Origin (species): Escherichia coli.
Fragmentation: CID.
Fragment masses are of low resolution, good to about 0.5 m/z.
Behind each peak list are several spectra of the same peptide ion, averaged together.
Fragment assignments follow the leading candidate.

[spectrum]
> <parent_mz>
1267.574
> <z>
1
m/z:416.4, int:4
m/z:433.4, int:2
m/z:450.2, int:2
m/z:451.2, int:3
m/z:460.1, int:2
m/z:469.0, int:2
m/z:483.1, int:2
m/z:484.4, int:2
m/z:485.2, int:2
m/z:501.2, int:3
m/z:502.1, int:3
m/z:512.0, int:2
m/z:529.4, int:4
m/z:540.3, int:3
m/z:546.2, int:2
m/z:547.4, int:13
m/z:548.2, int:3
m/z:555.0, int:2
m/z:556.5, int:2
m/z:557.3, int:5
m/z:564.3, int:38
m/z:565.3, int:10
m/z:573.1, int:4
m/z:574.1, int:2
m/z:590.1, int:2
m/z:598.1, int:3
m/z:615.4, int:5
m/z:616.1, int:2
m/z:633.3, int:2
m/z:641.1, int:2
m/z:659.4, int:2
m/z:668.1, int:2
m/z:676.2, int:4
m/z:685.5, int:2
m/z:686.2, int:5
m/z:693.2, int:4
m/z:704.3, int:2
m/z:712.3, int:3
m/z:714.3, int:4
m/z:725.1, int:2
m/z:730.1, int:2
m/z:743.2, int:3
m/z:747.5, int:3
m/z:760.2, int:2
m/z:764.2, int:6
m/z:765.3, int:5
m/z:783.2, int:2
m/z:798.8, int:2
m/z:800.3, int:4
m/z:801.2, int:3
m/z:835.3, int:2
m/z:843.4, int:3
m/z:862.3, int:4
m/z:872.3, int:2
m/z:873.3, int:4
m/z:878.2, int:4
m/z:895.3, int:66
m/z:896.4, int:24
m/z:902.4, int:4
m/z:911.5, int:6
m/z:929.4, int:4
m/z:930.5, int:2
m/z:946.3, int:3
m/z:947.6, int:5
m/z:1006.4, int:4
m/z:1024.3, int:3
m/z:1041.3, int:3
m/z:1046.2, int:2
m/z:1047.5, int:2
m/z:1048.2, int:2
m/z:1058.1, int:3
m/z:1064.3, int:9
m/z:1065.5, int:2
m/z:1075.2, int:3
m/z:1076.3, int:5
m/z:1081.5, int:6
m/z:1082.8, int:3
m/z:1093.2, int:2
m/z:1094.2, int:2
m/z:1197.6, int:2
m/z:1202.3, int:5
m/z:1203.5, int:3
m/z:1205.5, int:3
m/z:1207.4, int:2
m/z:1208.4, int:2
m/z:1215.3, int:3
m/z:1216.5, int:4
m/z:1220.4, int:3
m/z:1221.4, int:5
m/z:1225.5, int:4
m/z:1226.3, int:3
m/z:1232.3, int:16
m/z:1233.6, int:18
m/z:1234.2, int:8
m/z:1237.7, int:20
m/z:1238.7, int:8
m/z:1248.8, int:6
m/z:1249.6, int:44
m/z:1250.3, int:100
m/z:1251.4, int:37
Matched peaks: 564.3 [y4] | 895.3 [y7] | 1064.3 [y9-NH3] | 547.4 [a6 or y4-NH3] | 1249.6 [p-H2O] | 565.3 [y4 isotope] | 896.4 [y7 isotope] | 1065.5 [y9-NH3 isotope]
Proposed peptides: {"SVGEMAENQFR": "firm, 99%"}
Modifications: none
Calculated mass: 1266.5663 Da
Backbone bonds with an ion: 2 of 10
Protein: DNA-directed RNA polymerase subunit beta (rpoB, P0A8V2)
Position in protein: 455-465